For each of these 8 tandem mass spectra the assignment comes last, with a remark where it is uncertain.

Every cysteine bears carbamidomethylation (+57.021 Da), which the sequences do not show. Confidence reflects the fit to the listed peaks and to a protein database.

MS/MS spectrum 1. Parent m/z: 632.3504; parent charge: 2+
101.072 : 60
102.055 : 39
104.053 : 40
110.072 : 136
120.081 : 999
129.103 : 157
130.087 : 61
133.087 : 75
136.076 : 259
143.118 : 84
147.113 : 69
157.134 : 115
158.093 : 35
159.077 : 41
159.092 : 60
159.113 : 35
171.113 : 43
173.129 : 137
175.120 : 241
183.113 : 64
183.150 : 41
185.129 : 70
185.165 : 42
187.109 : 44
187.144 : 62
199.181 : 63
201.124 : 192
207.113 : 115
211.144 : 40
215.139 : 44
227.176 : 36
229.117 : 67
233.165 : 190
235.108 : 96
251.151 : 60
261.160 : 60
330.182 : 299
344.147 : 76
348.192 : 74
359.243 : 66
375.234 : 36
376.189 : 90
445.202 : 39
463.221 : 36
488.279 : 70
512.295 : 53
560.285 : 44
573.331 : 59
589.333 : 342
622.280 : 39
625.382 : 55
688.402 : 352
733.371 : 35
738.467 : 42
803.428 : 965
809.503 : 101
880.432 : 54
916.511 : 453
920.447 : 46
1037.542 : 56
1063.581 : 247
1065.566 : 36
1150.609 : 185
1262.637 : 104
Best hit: LSFLDVTELAR
P(correct): 99%
Competing matches: none close
Formula: C57H94N14O18
Monoisotopic mass: 1262.6871 Da
Protein: AMP deaminase (Tb09.211.1320, Q38E23)
Location: 562-572
Protein's organism: Trypanosoma brucei
Neutral mass: 1262.686 Da
Assigned peaks:
101.072 : 60 "?"
102.055 : 39 "imm E"
104.053 : 40 "?"
110.072 : 136 "?"
120.081 : 999 "imm F"
129.103 : 157 "?"
130.087 : 61 "?"
133.087 : 75 "?"
136.076 : 259 "?"
143.118 : 84 "?"
147.113 : 69 "?"
157.134 : 115 "internal-LA-CO"
158.093 : 35 "y1-NH3+"
159.077 : 41 "?"
159.092 : 60 "?"
159.113 : 35 "?"
171.113 : 43 "?"
173.129 : 137 "a2+"
175.120 : 241 "y1+"
183.113 : 64 "b2-H2O+"
183.150 : 41 "?"
185.129 : 70 "internal-LA"
185.165 : 42 "?"
187.109 : 44 "?"
187.144 : 62 "?"
199.181 : 63 "?"
201.124 : 192 "b2+"
207.113 : 115 "internal-SF-CO"
211.144 : 40 "?"
215.139 : 44 "?"
227.176 : 36 "?"
229.117 : 67 "internal-LD"
233.165 : 190 "internal-FL-CO"
235.108 : 96 "internal-SF"
251.151 : 60 "?"
261.160 : 60 "internal-FL"
330.182 : 299 "b3-H2O+"
344.147 : 76 "?"
348.192 : 74 "b3+"
359.243 : 66 "y3+"
375.234 : 36 "?"
376.189 : 90 "internal-FLD"
445.202 : 39 "?"
463.221 : 36 "internal-SFLD"
488.279 : 70 "y4+"
512.295 : 53 "?"
560.285 : 44 "?"
573.331 : 59 "?"
589.333 : 342 "y5+"
622.280 : 39 "?"
625.382 : 55 "?"
688.402 : 352 "y6+"
733.371 : 35 "?"
738.467 : 42 "?"
803.428 : 965 "y7+"
809.503 : 101 "?"
880.432 : 54 "?"
916.511 : 453 "y8+"
920.447 : 46 "?"
1037.542 : 56 "?"
1063.581 : 247 "y9+"
1065.566 : 36 "?"
1150.609 : 185 "y10+"
1262.637 : 104 "?"

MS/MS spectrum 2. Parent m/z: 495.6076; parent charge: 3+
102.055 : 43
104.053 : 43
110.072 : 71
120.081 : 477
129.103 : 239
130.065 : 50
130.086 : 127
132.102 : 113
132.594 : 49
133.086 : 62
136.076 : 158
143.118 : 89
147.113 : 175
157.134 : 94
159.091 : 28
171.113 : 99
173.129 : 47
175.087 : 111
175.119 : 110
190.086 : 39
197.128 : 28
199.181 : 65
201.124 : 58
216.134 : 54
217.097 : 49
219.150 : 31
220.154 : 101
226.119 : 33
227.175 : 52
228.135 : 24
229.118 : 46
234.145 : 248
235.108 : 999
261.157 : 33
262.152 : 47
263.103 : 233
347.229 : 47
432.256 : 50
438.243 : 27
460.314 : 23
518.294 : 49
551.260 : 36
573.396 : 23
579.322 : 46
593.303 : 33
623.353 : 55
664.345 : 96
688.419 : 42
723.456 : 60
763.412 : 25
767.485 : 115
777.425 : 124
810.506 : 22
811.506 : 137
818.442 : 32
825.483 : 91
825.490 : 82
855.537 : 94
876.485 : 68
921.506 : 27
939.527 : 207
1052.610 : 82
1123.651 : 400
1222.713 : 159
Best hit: DFVALNHDILLSK
P(correct): 99%
Competing matches: none close
Formula: C68H109N17O20
Monoisotopic mass: 1483.8035 Da
Protein: Translation initiation factor eIF2B subunit gamma (Tb11.01.3570, Q383B0)
Location: 409-421
Protein's organism: Trypanosoma brucei
Neutral mass: 1483.801 Da
Assigned peaks:
102.055 : 43 "?"
104.053 : 43 "?"
110.072 : 71 "imm H"
120.081 : 477 "imm F"
129.103 : 239 "y1-H2O+"
130.065 : 50 "?"
130.086 : 127 "y1-NH3+"
132.102 : 113 "?"
132.594 : 49 "?"
133.086 : 62 "?"
136.076 : 158 "?"
143.118 : 89 "internal-VA-CO"
147.113 : 175 "y1+"
157.134 : 94 "?"
159.091 : 28 "?"
171.113 : 99 "internal-VA"
173.129 : 47 "internal-LS-CO"
175.087 : 111 "?"
175.119 : 110 "?"
190.086 : 39 "?"
197.128 : 28 "?"
199.181 : 65 "internal-IL-CO"
201.124 : 58 "internal-LS"
216.134 : 54 "y2-H2O+"
217.097 : 49 "?"
219.150 : 31 "?"
220.154 : 101 "?"
226.119 : 33 "?"
227.175 : 52 "internal-IL"
228.135 : 24 "internal-LN"
229.118 : 46 "internal-DI"
234.145 : 248 "y2+"
235.108 : 999 "a2+"
261.157 : 33 "?"
262.152 : 47 "?"
263.103 : 233 "b2+"
347.229 : 47 "y3+"
432.256 : 50 "?"
438.243 : 27 "?"
460.314 : 23 "y4+"
518.294 : 49 "y9-NH3++"
551.260 : 36 "?"
573.396 : 23 "y5+"
579.322 : 46 "?"
593.303 : 33 "?"
623.353 : 55 "?"
664.345 : 96 "?"
688.419 : 42 "y6+"
723.456 : 60 "?"
763.412 : 25 "?"
767.485 : 115 "?"
777.425 : 124 "?"
810.506 : 22 "?"
811.506 : 137 "?"
818.442 : 32 "?"
825.483 : 91 "y7+"
825.490 : 82 "?"
855.537 : 94 "?"
876.485 : 68 "?"
921.506 : 27 "?"
939.527 : 207 "y8+"
1052.610 : 82 "y9+"
1123.651 : 400 "y10+"
1222.713 : 159 "y11+"

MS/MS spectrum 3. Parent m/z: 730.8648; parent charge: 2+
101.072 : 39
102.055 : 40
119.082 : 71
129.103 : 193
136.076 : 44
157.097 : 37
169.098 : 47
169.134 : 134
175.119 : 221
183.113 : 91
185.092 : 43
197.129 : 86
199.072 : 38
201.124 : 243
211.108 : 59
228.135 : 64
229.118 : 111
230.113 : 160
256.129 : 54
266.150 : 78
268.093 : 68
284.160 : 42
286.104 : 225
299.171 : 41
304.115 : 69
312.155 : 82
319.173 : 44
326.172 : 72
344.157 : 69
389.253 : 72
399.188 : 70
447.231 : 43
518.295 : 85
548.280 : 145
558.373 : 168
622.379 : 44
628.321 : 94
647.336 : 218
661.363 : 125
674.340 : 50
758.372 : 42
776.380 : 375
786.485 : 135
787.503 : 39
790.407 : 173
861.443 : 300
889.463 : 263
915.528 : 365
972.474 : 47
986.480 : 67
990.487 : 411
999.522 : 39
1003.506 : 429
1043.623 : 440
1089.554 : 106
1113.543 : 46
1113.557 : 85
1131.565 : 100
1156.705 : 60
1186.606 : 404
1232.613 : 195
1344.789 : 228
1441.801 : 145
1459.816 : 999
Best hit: EVTQNLEEETLR
P(correct): 99%
Competing matches: none close
Formula: C60H101N17O25
Monoisotopic mass: 1459.7155 Da
Protein: Protein FAM184A/B N-terminal domain-containing protein (Tb09.211.1230, Q38E32)
Location: 496-507
Protein's organism: Trypanosoma brucei
Neutral mass: 1459.715 Da
Assigned peaks:
101.072 : 39 "imm Q"
102.055 : 40 "a1+"
119.082 : 71 "?"
129.103 : 193 "?"
136.076 : 44 "?"
157.097 : 37 "?"
169.098 : 47 "?"
169.134 : 134 "?"
175.119 : 221 "y1+"
183.113 : 91 "?"
185.092 : 43 "?"
197.129 : 86 "?"
199.072 : 38 "?"
201.124 : 243 "a2+"
211.108 : 59 "b2-H2O+"
228.135 : 64 "?"
229.118 : 111 "b2+"
230.113 : 160 "?"
256.129 : 54 "?"
266.150 : 78 "?"
268.093 : 68 "?"
284.160 : 42 "?"
286.104 : 225 "?"
299.171 : 41 "?"
304.115 : 69 "?"
312.155 : 82 "b3-H2O+"
319.173 : 44 "?"
326.172 : 72 "?"
344.157 : 69 "internal-TQN"
389.253 : 72 "y3+"
399.188 : 70 "?"
447.231 : 43 "?"
518.295 : 85 "y4+"
548.280 : 145 "?"
558.373 : 168 "?"
622.379 : 44 "?"
628.321 : 94 "?"
647.336 : 218 "y5+"
661.363 : 125 "?"
674.340 : 50 "?"
758.372 : 42 "y6-H2O+"
776.380 : 375 "y6+"
786.485 : 135 "?"
787.503 : 39 "?"
790.407 : 173 "?"
861.443 : 300 "?"
889.463 : 263 "y7+"
915.528 : 365 "?"
972.474 : 47 "?"
986.480 : 67 "y8-NH3+"
990.487 : 411 "?"
999.522 : 39 "?"
1003.506 : 429 "y8+"
1043.623 : 440 "?"
1089.554 : 106 "?"
1113.543 : 46 "?"
1113.557 : 85 "y9-H2O+"
1131.565 : 100 "y9+"
1156.705 : 60 "?"
1186.606 : 404 "?"
1232.613 : 195 "y10+"
1344.789 : 228 "?"
1441.801 : 145 "?"
1459.816 : 999 "?"

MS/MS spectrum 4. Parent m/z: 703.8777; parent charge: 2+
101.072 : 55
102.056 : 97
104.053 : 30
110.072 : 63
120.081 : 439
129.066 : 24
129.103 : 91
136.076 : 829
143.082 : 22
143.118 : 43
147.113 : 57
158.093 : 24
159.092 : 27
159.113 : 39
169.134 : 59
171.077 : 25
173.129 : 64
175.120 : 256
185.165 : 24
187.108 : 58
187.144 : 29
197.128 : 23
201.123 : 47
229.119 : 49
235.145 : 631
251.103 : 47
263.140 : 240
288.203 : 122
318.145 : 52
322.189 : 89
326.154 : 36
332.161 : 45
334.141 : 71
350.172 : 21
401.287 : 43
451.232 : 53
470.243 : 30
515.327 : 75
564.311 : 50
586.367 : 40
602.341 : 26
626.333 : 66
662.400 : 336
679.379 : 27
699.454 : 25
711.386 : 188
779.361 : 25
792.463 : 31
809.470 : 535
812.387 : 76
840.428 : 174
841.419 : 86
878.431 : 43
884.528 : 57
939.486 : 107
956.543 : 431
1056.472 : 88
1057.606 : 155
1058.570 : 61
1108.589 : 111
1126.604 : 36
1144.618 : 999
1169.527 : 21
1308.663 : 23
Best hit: VYSTFFFNLLR
P(correct): 99%
Competing matches: none close
Formula: C70H99N15O16
Monoisotopic mass: 1405.7394 Da
Protein: AB hydrolase-1 domain-containing protein (Tb08.26E13.490, Q57X06)
Location: 373-383
Protein's organism: Trypanosoma brucei
Neutral mass: 1405.741 Da
Assigned peaks:
101.072 : 55 "?"
102.056 : 97 "?"
104.053 : 30 "?"
110.072 : 63 "?"
120.081 : 439 "imm F"
129.066 : 24 "?"
129.103 : 91 "?"
136.076 : 829 "imm Y"
143.082 : 22 "?"
143.118 : 43 "?"
147.113 : 57 "?"
158.093 : 24 "y1-NH3+"
159.092 : 27 "?"
159.113 : 39 "?"
169.134 : 59 "?"
171.077 : 25 "?"
173.129 : 64 "?"
175.120 : 256 "y1+"
185.165 : 24 "?"
187.108 : 58 "?"
187.144 : 29 "?"
197.128 : 23 "?"
201.123 : 47 "?"
229.119 : 49 "?"
235.145 : 631 "a2+"
251.103 : 47 "internal-YS"
263.140 : 240 "b2+"
288.203 : 122 "y2+"
318.145 : 52 "?"
322.189 : 89 "?"
326.154 : 36 "?"
332.161 : 45 "b3-H2O+"
334.141 : 71 "?"
350.172 : 21 "b3+"
401.287 : 43 "y3+"
451.232 : 53 "?"
470.243 : 30 "?"
515.327 : 75 "y4+"
564.311 : 50 "?"
586.367 : 40 "?"
602.341 : 26 "?"
626.333 : 66 "?"
662.400 : 336 "y5+"
679.379 : 27 "?"
699.454 : 25 "?"
711.386 : 188 "?"
779.361 : 25 "?"
792.463 : 31 "?"
809.470 : 535 "y6+"
812.387 : 76 "?"
840.428 : 174 "?"
841.419 : 86 "?"
878.431 : 43 "?"
884.528 : 57 "?"
939.486 : 107 "?"
956.543 : 431 "y7+"
1056.472 : 88 "?"
1057.606 : 155 "?"
1058.570 : 61 "?"
1108.589 : 111 "?"
1126.604 : 36 "y9-H2O+"
1144.618 : 999 "y9+"
1169.527 : 21 "?"
1308.663 : 23 "?"

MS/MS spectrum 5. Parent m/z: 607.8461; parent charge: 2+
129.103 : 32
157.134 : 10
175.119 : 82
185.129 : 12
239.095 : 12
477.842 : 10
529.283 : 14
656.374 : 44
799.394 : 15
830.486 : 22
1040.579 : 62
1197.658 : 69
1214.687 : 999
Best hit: IAAEREELKR
P(correct): 40%
Competing matches: IAAEREEIKR, probability 40%; something unlisted, probability 20%
Neutral mass: 1213.678 Da
Assigned peaks (best match):
129.103 : 32 "?"
157.134 : 10 "a2+"
175.119 : 82 "y1+"
185.129 : 12 "b2+"
239.095 : 12 "?"
477.842 : 10 "?"
529.283 : 14 "?"
656.374 : 44 "y5-H2O+"
799.394 : 15 "b7+"
830.486 : 22 "y6+"
1040.579 : 62 "b9+"
1197.658 : 69 "?"
1214.687 : 999 "parent+"

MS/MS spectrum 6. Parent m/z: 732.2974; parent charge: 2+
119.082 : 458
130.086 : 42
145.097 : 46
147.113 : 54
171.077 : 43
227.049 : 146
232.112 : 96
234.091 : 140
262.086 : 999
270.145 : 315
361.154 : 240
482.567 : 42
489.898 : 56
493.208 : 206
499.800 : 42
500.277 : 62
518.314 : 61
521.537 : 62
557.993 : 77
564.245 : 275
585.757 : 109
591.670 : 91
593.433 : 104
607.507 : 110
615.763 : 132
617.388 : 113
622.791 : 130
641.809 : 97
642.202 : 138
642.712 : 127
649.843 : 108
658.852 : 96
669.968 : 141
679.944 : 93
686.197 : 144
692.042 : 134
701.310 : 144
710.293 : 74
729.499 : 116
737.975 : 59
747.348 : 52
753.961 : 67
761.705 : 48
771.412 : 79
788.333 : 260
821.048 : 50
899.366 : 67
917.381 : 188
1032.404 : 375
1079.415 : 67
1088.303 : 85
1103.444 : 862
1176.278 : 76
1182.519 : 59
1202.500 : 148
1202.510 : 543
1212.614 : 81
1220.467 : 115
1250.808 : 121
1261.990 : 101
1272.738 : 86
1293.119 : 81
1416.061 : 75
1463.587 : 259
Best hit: TCVADESHAGCEK
P(correct): 99%
Competing matches: none close
Formula: C56H90N18O24S2
Monoisotopic mass: 1462.5817 Da
Protein: Albumin (ALB, P02769)
Location: 76-88
Protein's organism: Bos taurus
Neutral mass: 1462.580 Da
Assigned peaks:
119.082 : 458 "?"
130.086 : 42 "y1-NH3+"
145.097 : 46 "?"
147.113 : 54 "y1+"
171.077 : 43 "?"
227.049 : 146 "?"
232.112 : 96 "?"
234.091 : 140 "a2+"
262.086 : 999 "b2+"
270.145 : 315 "?"
361.154 : 240 "b3+"
482.567 : 42 "?"
489.898 : 56 "?"
493.208 : 206 "y4+"
499.800 : 42 "?"
500.277 : 62 "?"
518.314 : 61 "?"
521.537 : 62 "?"
557.993 : 77 "?"
564.245 : 275 "y5+"
585.757 : 109 "?"
591.670 : 91 "?"
593.433 : 104 "?"
607.507 : 110 "?"
615.763 : 132 "?"
617.388 : 113 "?"
622.791 : 130 "?"
641.809 : 97 "?"
642.202 : 138 "?"
642.712 : 127 "?"
649.843 : 108 "?"
658.852 : 96 "?"
669.968 : 141 "?"
679.944 : 93 "?"
686.197 : 144 "?"
692.042 : 134 "?"
701.310 : 144 "y6+"
710.293 : 74 "?"
729.499 : 116 "?"
737.975 : 59 "?"
747.348 : 52 "?"
753.961 : 67 "?"
761.705 : 48 "?"
771.412 : 79 "?"
788.333 : 260 "y7+"
821.048 : 50 "?"
899.366 : 67 "y8-H2O+"
917.381 : 188 "y8+"
1032.404 : 375 "y9+"
1079.415 : 67 "?"
1088.303 : 85 "?"
1103.444 : 862 "y10+"
1176.278 : 76 "?"
1182.519 : 59 "?"
1202.500 : 148 "?"
1202.510 : 543 "y11+"
1212.614 : 81 "?"
1220.467 : 115 "?"
1250.808 : 121 "?"
1261.990 : 101 "?"
1272.738 : 86 "?"
1293.119 : 81 "?"
1416.061 : 75 "?"
1463.587 : 259 "parent+"

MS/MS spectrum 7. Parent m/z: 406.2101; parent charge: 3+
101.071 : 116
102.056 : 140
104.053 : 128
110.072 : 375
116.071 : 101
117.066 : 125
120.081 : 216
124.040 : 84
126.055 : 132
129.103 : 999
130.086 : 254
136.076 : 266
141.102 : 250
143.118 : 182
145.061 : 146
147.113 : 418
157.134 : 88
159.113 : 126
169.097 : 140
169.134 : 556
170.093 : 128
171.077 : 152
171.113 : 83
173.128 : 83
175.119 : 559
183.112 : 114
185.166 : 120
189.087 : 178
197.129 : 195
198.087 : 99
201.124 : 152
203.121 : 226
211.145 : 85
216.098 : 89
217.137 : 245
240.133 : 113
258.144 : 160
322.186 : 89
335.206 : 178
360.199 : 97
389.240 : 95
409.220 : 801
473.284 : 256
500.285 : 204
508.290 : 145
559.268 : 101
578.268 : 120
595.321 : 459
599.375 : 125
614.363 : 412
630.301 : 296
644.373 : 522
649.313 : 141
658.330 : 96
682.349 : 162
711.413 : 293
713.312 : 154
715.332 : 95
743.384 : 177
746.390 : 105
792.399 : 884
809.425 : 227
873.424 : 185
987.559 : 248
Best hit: IMVSQHM(+15.99)GGLK
P(correct): 70%
Competing matches: something unlisted, probability 30%
Neutral mass: 1215.608 Da
Assigned peaks:
101.071 : 116 "imm Q"
102.056 : 140 "?"
104.053 : 128 "imm M"
110.072 : 375 "imm H"
116.071 : 101 "?"
117.066 : 125 "?"
120.081 : 216 "?"
124.040 : 84 "?"
126.055 : 132 "?"
129.103 : 999 "y1-H2O+"
130.086 : 254 "y1-NH3+"
136.076 : 266 "?"
141.102 : 250 "?"
143.118 : 182 "?"
145.061 : 146 "?"
147.113 : 418 "y1+"
157.134 : 88 "?"
159.113 : 126 "y3++"
169.097 : 140 "?"
169.134 : 556 "?"
170.093 : 128 "?"
171.077 : 152 "?"
171.113 : 83 "?"
173.128 : 83 "?"
175.119 : 559 "?"
183.112 : 114 "?"
185.166 : 120 "?"
189.087 : 178 "?"
197.129 : 195 "?"
198.087 : 99 "?"
201.124 : 152 "?"
203.121 : 226 "?"
211.145 : 85 "?"
216.098 : 89 "?"
217.137 : 245 "a2+"
240.133 : 113 "?"
258.144 : 160 "?"
322.186 : 89 "?"
335.206 : 178 "?"
360.199 : 97 "?"
389.240 : 95 "?"
409.220 : 801 "?"
473.284 : 256 "?"
500.285 : 204 "?"
508.290 : 145 "?"
559.268 : 101 "?"
578.268 : 120 "?"
595.321 : 459 "?"
599.375 : 125 "?"
614.363 : 412 "?"
630.301 : 296 "?"
644.373 : 522 "?"
649.313 : 141 "?"
658.330 : 96 "y6+"
682.349 : 162 "?"
711.413 : 293 "?"
713.312 : 154 "?"
715.332 : 95 "?"
743.384 : 177 "?"
746.390 : 105 "?"
792.399 : 884 "?"
809.425 : 227 "y8-CH4SO+"
873.424 : 185 "y8+"
987.559 : 248 "?"

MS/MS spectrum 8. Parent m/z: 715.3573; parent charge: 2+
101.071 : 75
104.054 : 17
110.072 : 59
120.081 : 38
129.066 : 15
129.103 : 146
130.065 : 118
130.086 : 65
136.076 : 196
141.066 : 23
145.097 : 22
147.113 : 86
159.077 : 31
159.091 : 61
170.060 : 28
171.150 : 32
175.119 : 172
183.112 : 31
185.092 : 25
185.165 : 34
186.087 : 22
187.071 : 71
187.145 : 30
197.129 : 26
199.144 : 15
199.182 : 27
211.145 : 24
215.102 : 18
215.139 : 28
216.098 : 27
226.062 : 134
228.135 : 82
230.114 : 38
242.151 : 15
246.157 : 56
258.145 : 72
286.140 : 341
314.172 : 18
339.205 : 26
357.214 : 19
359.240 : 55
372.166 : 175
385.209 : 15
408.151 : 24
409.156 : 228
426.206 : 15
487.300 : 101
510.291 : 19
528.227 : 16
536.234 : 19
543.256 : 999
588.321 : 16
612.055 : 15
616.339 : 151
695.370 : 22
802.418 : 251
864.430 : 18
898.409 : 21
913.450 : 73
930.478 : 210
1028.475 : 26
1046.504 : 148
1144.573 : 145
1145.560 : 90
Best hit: ADVVDQWEQLAR
P(correct): 99%
Competing matches: none close
Formula: C62H96N18O21
Monoisotopic mass: 1428.6997 Da
Protein: C2 NT-type domain-containing protein (Tb08.28F14.160, Q57W90)
Location: 354-365
Protein's organism: Trypanosoma brucei
Neutral mass: 1428.700 Da
Assigned peaks:
101.071 : 75 "imm Q"
104.054 : 17 "?"
110.072 : 59 "?"
120.081 : 38 "?"
129.066 : 15 "?"
129.103 : 146 "?"
130.065 : 118 "?"
130.086 : 65 "?"
136.076 : 196 "?"
141.066 : 23 "?"
145.097 : 22 "?"
147.113 : 86 "?"
159.077 : 31 "a2+"
159.091 : 61 "imm W"
170.060 : 28 "?"
171.150 : 32 "?"
175.119 : 172 "y1+"
183.112 : 31 "?"
185.092 : 25 "?"
185.165 : 34 "?"
186.087 : 22 "?"
187.071 : 71 "b2+"
187.145 : 30 "?"
197.129 : 26 "?"
199.144 : 15 "?"
199.182 : 27 "?"
211.145 : 24 "?"
215.102 : 18 "?"
215.139 : 28 "?"
216.098 : 27 "?"
226.062 : 134 "?"
228.135 : 82 "?"
230.114 : 38 "?"
242.151 : 15 "?"
246.157 : 56 "y2+"
258.145 : 72 "a3+"
286.140 : 341 "b3+"
314.172 : 18 "internal-DVV"
339.205 : 26 "?"
357.214 : 19 "a4+"
359.240 : 55 "y3+"
372.166 : 175 "?"
385.209 : 15 "b4+"
408.151 : 24 "?"
409.156 : 228 "?"
426.206 : 15 "?"
487.300 : 101 "y4+"
510.291 : 19 "?"
528.227 : 16 "?"
536.234 : 19 "?"
543.256 : 999 "?"
588.321 : 16 "?"
612.055 : 15 "?"
616.339 : 151 "y5+"
695.370 : 22 "?"
802.418 : 251 "y6+"
864.430 : 18 "?"
898.409 : 21 "?"
913.450 : 73 "y7-NH3+"
930.478 : 210 "y7+"
1028.475 : 26 "y8-NH3+"
1046.504 : 148 "?"
1144.573 : 145 "y9+"
1145.560 : 90 "?"

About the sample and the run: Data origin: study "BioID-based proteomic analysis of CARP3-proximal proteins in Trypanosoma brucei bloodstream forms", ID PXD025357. Sampled organism(s): Trypanosoma brucei. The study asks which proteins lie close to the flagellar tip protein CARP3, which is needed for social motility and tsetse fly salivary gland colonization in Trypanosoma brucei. The peptides result from digestion with trypsin. Measurements were performed with Q Exactive as the instrument. Multiply charged fragments may be listed at their singly charged m/z, since the data were charge-deconvoluted.